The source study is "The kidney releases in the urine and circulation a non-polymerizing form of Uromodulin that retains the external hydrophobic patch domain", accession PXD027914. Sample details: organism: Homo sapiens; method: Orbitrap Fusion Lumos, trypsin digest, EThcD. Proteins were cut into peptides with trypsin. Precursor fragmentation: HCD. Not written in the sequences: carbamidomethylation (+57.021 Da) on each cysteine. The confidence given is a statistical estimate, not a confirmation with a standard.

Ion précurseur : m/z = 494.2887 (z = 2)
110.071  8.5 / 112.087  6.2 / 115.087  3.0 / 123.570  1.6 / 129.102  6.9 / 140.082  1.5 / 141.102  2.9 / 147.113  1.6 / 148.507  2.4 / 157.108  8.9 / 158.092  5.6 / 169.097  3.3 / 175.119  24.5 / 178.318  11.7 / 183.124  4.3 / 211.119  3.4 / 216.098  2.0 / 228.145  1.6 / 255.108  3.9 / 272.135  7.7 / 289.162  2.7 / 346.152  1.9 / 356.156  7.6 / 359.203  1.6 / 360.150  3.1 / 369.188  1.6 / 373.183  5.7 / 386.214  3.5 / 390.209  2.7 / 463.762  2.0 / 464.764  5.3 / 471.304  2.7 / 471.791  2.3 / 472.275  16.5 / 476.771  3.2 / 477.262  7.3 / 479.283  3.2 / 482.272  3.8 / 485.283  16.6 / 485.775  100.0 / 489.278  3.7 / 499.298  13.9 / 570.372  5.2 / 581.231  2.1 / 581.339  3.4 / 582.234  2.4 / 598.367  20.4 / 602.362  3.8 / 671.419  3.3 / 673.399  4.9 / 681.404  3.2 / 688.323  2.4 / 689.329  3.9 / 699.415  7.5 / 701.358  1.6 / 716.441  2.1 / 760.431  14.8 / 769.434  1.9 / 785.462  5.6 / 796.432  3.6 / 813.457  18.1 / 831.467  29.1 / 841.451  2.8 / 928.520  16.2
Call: RASAIVTNR
Estimated confidence: secure, 99%
Alternatives: none close
Mods: none; Molecular formula: C40H74N16O13; Precursor error: +0.7 ppm; Bonds covered: 8 of 8; Precursor neutral mass: 986.563 Da; Stretches of unproven order: none
Identified fragments:
y1 175.119
y2 289.162
y3 390.209
y4 489.278
y5 602.362
y6 673.399
y7 760.431
y8 831.467
b2 228.145
b4 386.214
b5 499.298
b6 598.367
b7 699.415
b8 813.457
y1-H2O 157.108
y1-NH3 158.092
y2-NH3 272.135
y3-NH3 373.183
b2-NH3 211.119
b4-NH3 369.188
b5-NH3 482.272
b6-NH3 581.339
b7-H2O 681.404
b8-NH3 796.432
a5 471.304
a6 570.372
a7 671.419
a8 785.462
precursor-H2O++ 485.283
precursor-NH3++ 485.775
TN internal 216.098
R-NH3 immonium 112.087